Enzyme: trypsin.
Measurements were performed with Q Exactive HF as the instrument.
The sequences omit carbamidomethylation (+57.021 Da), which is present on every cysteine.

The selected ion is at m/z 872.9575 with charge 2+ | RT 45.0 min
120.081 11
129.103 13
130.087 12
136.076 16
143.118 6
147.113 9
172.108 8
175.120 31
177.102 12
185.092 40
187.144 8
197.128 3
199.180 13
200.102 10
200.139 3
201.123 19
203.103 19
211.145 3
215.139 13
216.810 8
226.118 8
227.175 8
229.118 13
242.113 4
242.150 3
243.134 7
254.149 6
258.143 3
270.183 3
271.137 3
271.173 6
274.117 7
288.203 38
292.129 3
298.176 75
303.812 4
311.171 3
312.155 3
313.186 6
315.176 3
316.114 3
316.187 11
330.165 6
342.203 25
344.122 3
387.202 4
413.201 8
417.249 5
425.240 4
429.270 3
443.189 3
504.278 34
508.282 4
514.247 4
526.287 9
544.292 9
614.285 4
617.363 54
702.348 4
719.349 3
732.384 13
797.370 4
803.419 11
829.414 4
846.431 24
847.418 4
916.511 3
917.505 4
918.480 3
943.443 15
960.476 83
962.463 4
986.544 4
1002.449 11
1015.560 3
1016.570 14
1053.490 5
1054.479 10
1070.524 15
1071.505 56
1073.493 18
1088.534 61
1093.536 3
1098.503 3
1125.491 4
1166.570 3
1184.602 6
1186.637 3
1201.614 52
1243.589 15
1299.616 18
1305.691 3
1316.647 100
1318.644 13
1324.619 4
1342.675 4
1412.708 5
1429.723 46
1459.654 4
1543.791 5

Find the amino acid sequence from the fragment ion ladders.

Precursor neutral mass is 1743.900 Da (m/z 872.9575, charge state 2+).

Start at 19.018 (water plus a proton) and follow the y series from the C-terminus:
y1 175.120: +156.102 = R
y2 288.203: +113.083 = L/I
y3 417.249: +129.046 = E
y4 504.278: +87.029 = S
y5 617.363: +113.085 = L/I
y6 732.384: +115.021 = D
y7 846.431: +114.047 = N
y8 960.476: +114.045 = N
y9 1088.534: +128.058 = Q
y10 1201.614: +113.080 = L/I
y11 1316.647: +115.033 = D
y12 1429.723: +113.076 = L/I
End of the y ladder to MH+: 315.18 = an unassigned stretch

b ladder as read from the N-terminus, with a proton (1.007) as the base:
b2 203.103: +202.096 = a mass that would fit A + M, or T + T
b3 316.187: +113.084 = L/I
b4 429.270: +113.083 = L/I
b5 544.292: +115.022 = D

Result: [202.096 Da]LLDLQNNDLSELR, incomplete where a mass is shown. Leu and Ile weigh the same, so both are written L.

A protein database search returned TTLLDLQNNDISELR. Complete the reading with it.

Gap 202.096 -> TT (202.095)
Total: 1743.900 Da calculated, 1743.900 Da from the precursor.

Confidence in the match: 0.99
Assignments: y11 (1316.647); y8 (960.476); b3-H2O (298.176); y9 (1088.534); y9-NH3 (1071.505); y5 (617.363); y10 (1201.614); y12 (1429.723); b2-H2O (185.092); y2 (288.203); y4 (504.278); y1 (175.120); internal LLD (342.203); y7 (846.431); b2 (203.103); internal IS (201.123); y11-NH3 (1299.616); y8-NH3 (943.443); y9-H2O (1070.524); internal LD (229.118); y6 (732.384); internal LL-CO (199.180); internal TL (215.139); b3 (316.187); b5-H2O (526.287); b5 (544.292); internal LL (227.175); internal TL-CO (187.144); internal EL (243.134); y2-NH3 (271.173); internal ISE (330.165); y10-NH3 (1184.602); y3 (417.249); y12-NH3 (1412.708); y7-NH3 (829.414); internal LQ (242.150); b4 (429.270); internal TL-H2O (197.128); internal ISE-H2O (312.155); internal NND (344.122)